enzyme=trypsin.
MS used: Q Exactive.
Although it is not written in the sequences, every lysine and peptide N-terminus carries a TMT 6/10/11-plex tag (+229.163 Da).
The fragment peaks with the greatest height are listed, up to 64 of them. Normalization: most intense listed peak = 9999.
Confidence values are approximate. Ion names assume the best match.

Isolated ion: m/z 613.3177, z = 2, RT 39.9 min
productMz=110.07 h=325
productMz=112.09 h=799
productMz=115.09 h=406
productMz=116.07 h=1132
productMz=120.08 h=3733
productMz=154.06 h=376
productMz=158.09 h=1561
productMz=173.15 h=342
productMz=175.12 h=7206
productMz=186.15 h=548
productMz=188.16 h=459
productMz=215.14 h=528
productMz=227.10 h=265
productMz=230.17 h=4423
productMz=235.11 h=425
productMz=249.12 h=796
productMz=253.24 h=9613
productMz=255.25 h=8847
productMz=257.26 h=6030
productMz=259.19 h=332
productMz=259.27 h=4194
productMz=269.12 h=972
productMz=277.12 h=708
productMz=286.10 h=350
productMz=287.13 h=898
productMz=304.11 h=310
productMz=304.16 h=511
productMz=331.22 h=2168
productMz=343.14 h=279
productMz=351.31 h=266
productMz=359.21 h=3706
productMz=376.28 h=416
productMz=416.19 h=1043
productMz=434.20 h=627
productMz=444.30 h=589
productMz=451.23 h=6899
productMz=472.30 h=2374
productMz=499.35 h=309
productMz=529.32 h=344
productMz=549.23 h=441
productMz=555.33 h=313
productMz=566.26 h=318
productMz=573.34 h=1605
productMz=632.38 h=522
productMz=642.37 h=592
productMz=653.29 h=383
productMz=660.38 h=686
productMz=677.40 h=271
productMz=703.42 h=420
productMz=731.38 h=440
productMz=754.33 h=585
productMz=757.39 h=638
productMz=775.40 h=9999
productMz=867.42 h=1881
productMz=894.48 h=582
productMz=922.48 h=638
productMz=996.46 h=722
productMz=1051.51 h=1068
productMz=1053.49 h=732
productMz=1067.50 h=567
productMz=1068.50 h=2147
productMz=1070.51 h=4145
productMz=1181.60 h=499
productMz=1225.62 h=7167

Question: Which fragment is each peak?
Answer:
175.12  y1+ +R
304.16  y2+ +E
451.23  y3+ +F
566.26  y4+ +D
653.29  y5+ +S
754.33  y6+ +T
867.42  y7+ +L
359.21  b1+ +E
472.30  b2+ +L
573.34  b3+ +T
660.38  b4+ +S
775.40  b5+ +D
922.48  b6+ +F
1051.51  b7+ +E
158.09  y1-NH3+
287.13  y2-NH3+
434.20  y3-NH3+
549.23  y4-NH3+
555.33  b3-H2O+
642.37  b4-H2O+
757.39  b5-H2O+
331.22  a1+
444.30  a2+
632.38  a4+
894.48  a6+
1225.62  p+
215.14  int. LT
249.12  int. FE-CO
277.12  int. FE
286.10  int. TSD-H2O
304.11  int. TSD
112.09  immonium R-NH3
120.08  immonium F
230.17  whole tag

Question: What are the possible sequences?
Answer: ELTSDFER
Estimated confidence: confident
Other possibilities: none

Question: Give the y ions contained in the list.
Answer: y1, y2, y3, y4, y5, y6 and y7.

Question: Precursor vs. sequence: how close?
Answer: The calculated value is m/z 613.3167, and the resulting error is +1.6 ppm.

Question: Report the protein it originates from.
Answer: Annexin (KIW84_022274, A0A9D4YC37, Pisum sativum), residues 68 to 75.